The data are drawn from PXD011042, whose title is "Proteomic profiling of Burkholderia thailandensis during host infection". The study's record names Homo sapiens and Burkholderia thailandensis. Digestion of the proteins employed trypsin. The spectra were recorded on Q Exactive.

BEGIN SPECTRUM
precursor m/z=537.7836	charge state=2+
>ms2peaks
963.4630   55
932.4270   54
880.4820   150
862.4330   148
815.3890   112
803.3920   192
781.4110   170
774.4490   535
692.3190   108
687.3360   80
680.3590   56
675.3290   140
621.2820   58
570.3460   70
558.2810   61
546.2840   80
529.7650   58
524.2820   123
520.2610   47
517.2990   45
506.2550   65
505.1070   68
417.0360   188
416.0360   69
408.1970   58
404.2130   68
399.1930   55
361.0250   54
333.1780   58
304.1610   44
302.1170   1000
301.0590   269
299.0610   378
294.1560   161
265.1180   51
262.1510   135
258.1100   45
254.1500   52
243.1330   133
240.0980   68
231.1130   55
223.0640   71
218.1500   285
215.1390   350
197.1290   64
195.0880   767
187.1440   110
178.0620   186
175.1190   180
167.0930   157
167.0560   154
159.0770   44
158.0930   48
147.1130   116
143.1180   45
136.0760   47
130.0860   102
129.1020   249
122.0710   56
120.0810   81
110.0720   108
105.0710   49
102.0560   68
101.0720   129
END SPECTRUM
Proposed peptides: {"GHVTYLADAK": "99%"}
Calculated mass: 1073.5506 Da
Share of listed intensity explained: 29%
Bond coverage: 8 of 9
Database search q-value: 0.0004
Protein: D-glycero-beta-D-manno-heptose 1-phosphate adenylyltransferase (C7S16_3131, A0AAW9D4Y0)
Taxon: Burkholderia thailandensis
Matched peaks: 110.0720: imm H; 129.1020: y1-H2O; 130.0860: y1-NH3; 136.0760: imm Y; 147.1130: y1; 167.0930: a2; 195.0880: b2; 218.1500: y2; 258.1100: ADA internal; 294.1560: b3; 333.1780: y3; 404.2130: y4; 517.2990: y5; 680.3590: y6; 781.4110: y7; 880.4820: y8